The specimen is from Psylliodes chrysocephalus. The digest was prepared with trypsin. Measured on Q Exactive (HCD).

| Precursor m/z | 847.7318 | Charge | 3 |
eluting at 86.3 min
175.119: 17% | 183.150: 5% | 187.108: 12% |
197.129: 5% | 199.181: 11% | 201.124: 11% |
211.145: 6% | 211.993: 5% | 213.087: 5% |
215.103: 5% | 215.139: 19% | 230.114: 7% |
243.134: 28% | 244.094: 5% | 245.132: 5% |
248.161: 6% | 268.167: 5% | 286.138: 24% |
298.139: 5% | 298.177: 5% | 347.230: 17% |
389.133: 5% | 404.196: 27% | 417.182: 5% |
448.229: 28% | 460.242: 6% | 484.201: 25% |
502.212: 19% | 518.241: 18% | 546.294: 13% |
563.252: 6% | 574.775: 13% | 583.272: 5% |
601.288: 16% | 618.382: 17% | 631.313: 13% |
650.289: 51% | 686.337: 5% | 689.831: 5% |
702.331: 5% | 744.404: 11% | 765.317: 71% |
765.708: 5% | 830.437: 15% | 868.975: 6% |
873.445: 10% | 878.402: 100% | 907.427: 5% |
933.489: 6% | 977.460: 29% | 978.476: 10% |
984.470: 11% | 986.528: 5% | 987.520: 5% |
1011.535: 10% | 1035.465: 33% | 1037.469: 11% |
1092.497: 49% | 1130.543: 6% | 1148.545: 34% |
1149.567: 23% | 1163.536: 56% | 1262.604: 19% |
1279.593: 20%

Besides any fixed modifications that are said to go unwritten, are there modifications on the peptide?
Modifications to report: none.

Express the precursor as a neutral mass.
Subtract 1.00728 from the m/z and multiply the result by 3: 2540.174 Da.

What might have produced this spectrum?
- IEFGVDSTGELMVADVIDSDSWR: 0.99

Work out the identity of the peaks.
175.119: y1, 187.108: int VD-28, 215.103: int VD, 215.139: a2, 243.134: b2, 245.132: int LM, 286.138: int VAD, 417.182: int MVAD, 448.229: y3, 546.294: b5, 563.252: y4, 650.289: y5, 765.317: y6, 878.402: y7, 977.460: y8, 1035.465: b10, 1092.497: y9, 1130.543: b11-18, 1148.545: b11, 1163.536: y10, 1262.604: y11, 1279.593: b12

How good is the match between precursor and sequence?
m/z calculated: 847.7320. Resulting error: -0.2 ppm.